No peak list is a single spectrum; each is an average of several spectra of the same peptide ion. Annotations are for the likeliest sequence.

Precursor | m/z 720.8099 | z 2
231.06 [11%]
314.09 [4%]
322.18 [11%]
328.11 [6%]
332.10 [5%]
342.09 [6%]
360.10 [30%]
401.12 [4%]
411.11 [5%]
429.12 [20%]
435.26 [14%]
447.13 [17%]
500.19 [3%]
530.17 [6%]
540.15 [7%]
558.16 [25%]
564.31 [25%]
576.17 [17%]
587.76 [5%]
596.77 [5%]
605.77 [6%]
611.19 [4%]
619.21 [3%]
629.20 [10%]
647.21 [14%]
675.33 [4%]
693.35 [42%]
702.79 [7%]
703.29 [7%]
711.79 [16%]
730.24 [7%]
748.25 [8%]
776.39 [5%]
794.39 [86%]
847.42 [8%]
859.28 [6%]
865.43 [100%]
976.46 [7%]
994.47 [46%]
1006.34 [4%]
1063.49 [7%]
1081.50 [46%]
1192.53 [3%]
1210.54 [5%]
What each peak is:
ion	m/z
b2	231.06
y2	322.18
a3	332.10
b3-H2O	342.09
b3	360.10
b4-H2O	429.12
y3	435.26
b4	447.13
b5-H2O	558.16
y4	564.31
b5	576.17
y10-H2O^2+	596.77
y10^2+	605.77
a6	619.21
b6-H2O	629.20
b6	647.21
y5-H2O	675.33
y5	693.35
precursor-H2O^2+	711.79
b7-H2O	730.24
b7	748.25
y6-H2O	776.39
y6	794.39
y7-H2O	847.42
b8-H2O	859.28
y7	865.43
y8-H2O	976.46
y8	994.47
b9	1006.34
y9-H2O	1063.49
y9	1081.50
y10-H2O	1192.53
y10	1210.54
Leading candidate: DDESEATEELFR (99%)
Mods: none; Molecular formula: C59H89N15O27; Theoretical neutral mass: 1439.6052 Da; Order not shown by the fragments: F11-R12

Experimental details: The sample was obtained from Zea mays. Which fragmentation method? CID.